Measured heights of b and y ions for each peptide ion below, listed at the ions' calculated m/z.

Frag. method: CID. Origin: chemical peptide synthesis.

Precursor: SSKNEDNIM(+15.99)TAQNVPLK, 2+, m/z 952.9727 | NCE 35
303.166 <34> b(3)
357.250 <978> y(3)
417.209 <42> b(4)
456.318 <187> y(4)
509.273 <33> y(9)^2
518.224 <18> b(9)^2
546.252 <105> b(5)
570.361 <209> y(5)
604.267 <10> b(11)^2
661.279 <887> b(6)
668.296 <10> b(12)^2
680.350 <63> y(12)^2
698.420 <244> y(6)
725.317 <88> b(13)^2
769.457 <297> y(7)
774.852 <115> b(14)^2
775.322 <193> b(7)
801.893 <19> y(14)^2
823.378 <48> b(15)^2
865.941 <407> y(15)^2
870.504 <672> y(8)
879.920 <105> b(16)^2
888.406 <913> b(8)
909.457 <236> y(16)^2
1017.540 <826> y(9)
1035.441 <143> b(9)
1130.624 <191> y(10)
1136.489 <59> b(10)
1207.526 <179> b(11)
1244.667 <999> y(11)
1335.584 <146> b(12)
1359.694 <348> y(12)
1449.627 <171> b(13)
1488.736 <135> y(13)
1548.696 <976> b(14)
1602.779 <230> y(14)
1730.874 <13> y(15)
1758.833 <14> b(16)

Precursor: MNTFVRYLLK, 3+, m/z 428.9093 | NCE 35
147.113 <8> y(1)
187.144 <2> y(3)^2
246.091 <45> b(2)
260.197 <5> y(2)
346.726 <23> y(5)^2
347.138 <23> b(3)
373.281 <3> y(3)
375.192 <3> b(6)^2
396.261 <27> y(6)^2
456.723 <2> b(7)^2
469.795 <58> y(7)^2
494.207 <2> b(4)
513.266 <7> b(8)^2
520.319 <292> y(8)^2
536.344 <8> y(4)
569.807 <134> b(9)^2
577.340 <999> y(9)^2
593.275 <2> b(5)
692.445 <1> y(5)
749.376 <1> b(6)
791.514 <1> y(6)
912.440 <1> b(7)
938.582 <1> y(7)
1025.524 <3> b(8)
1039.630 <1> y(8)

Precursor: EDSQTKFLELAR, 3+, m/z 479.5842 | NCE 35
175.119 <70> y(1)
180.124 <18> y(3)^2
244.645 <135> y(4)^2
245.077 <135> b(2)
246.156 <232> y(2)
301.187 <202> y(5)^2
332.109 <3> b(3)
345.159 <3> b(6)^2
359.240 <587> y(3)
374.721 <151> y(6)^2
418.693 <2> b(7)^2
438.769 <179> y(7)^2
460.167 <34> b(4)
475.235 <4> b(8)^2
488.283 <999> y(4)
489.293 <573> y(8)^2
539.756 <20> b(9)^2
553.322 <37> y(9)^2
561.215 <15> b(5)
596.838 <184> y(10)^2
601.367 <275> y(5)
631.817 <11> b(11)^2
654.351 <26> y(11)^2
689.310 <8> b(6)
748.435 <74> y(6)
836.378 <11> b(7)
949.463 <6> b(8)
1078.505 <1> b(9)

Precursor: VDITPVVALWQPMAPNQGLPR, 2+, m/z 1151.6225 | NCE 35
385.256 <18> y(3)
429.234 <6> b(4)
442.277 <23> y(4)
570.336 <9> y(5)
625.356 <18> b(6)
684.379 <16> y(6)
724.424 <27> b(7)
781.432 <467> y(7)
789.914 <2> y(14)^2
795.461 <98> b(8)
839.448 <1> y(15)^2
852.469 <120> y(8)
888.983 <4> y(16)^2
908.545 <155> b(9)
983.509 <18> y(9)
988.033 <13> y(18)^2
1080.562 <999> y(10)
1094.625 <279> b(10)
1102.088 <9> y(20)^2
1208.620 <14> y(11)
1222.683 <464> b(11)
1319.736 <8> b(12)
1394.700 <26> y(12)
1450.776 <45> b(13)
1521.813 <163> b(14)
1732.909 <1> b(16)
1860.968 <8> b(17)
1975.058 <1> y(18)